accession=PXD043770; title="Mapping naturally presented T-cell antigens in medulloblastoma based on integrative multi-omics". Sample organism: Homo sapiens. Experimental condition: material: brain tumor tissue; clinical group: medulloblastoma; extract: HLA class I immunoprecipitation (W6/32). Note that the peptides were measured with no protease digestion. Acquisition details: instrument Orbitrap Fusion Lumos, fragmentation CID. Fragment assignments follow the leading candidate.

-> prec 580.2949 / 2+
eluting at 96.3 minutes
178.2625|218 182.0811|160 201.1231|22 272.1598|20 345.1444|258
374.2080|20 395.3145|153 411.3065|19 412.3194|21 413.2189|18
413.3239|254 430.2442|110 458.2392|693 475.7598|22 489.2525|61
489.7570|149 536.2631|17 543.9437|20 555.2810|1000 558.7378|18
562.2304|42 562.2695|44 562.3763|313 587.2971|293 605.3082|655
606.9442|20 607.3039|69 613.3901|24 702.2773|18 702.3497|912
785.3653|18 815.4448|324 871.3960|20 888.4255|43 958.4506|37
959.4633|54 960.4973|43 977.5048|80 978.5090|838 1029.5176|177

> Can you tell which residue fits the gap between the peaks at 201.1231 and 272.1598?
For a gap of 71.0367, the match is alanine (A), with residue mass 71.0371.

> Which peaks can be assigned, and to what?
mz,ion
182.08,y1
345.14,y2
555.28,y4
888.43,y6
959.46,y7
201.12,b2
272.16,b3
458.24,b4
605.31,b5
815.44,b7
978.51,b8
587.30,b5-H2O
960.50,b8-H2O
430.24,a4
374.21,internal PLY

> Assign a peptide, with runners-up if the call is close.
TVAWFPLYY
Estimated confidence: 0.99

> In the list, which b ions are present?
b2, b3, b4, b5, b7 and b8.

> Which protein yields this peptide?
Receptor expression-enhancing protein 3 (REEP3, Q6NUK4), residues 58 to 66.

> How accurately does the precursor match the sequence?
Against the calculated m/z of 580.2948, the error is +0.2 ppm.